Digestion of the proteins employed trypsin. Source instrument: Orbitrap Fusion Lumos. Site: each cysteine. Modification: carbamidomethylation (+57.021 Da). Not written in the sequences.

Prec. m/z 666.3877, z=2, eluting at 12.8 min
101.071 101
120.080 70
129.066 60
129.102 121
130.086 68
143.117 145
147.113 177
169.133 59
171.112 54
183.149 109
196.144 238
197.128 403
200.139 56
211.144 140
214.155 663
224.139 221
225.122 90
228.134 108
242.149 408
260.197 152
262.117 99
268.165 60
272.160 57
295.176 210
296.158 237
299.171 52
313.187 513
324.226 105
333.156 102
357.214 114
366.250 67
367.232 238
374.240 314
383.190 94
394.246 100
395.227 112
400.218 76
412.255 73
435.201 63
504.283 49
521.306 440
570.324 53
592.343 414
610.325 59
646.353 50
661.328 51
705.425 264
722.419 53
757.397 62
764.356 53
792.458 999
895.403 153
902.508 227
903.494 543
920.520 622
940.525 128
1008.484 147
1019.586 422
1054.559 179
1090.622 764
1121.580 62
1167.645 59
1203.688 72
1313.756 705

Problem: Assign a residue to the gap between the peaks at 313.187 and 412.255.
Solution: The step is 99.068; valine (V) has residue mass 99.068 and matches it.

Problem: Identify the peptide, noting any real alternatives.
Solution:
* QLAVQSLAFNLK | near certain

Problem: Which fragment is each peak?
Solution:
- a1, 101.071
- imm(F), 120.080
- y1-H2O, 129.102
- y1-NH3, 130.086
- int AV-CO, 143.117
- y1, 147.113
- int AV, 171.112
- int VQ-CO, 200.139
- a2, 214.155
- b2-H2O, 224.139
- b2-NH3, 225.122
- int VQ, 228.134
- b2, 242.149
- y2, 260.197
- int FN, 262.117
- int SLA, 272.160
- b3-H2O, 295.176
- b3-NH3, 296.158
- int AVQ, 299.171
- b3, 313.187
- int AFN, 333.156
- y3-NH3, 357.214
- y3, 374.240
- b4-H2O, 394.246
- b4-NH3, 395.227
- int QSLA, 400.218
- b4, 412.255
- y4-NH3, 504.283
- y4, 521.306
- y5, 592.343
- b6-NH3, 610.325
- y6, 705.425
- b7-H2O, 722.419
- y7, 792.458
- y8-H2O, 902.508
- y8-NH3, 903.494
- y8, 920.520
- b9-H2O, 940.525
- y9, 1019.586
- b10-H2O, 1054.559
- y10, 1090.622
- b11-H2O, 1167.645

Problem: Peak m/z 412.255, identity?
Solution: Peak at m/z 412.255, assigned b4: the first 4 residues (QLAV), charge 1+.

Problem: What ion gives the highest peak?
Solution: m/z 792.458 corresponds to y7, i.e. the last 7 residues (SLAFNLK), charge 1+.

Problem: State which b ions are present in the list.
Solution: b2, b3 and b4.

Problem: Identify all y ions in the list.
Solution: y1, y2, y3, y4, y5, y6, y7, y8, y9 and y10.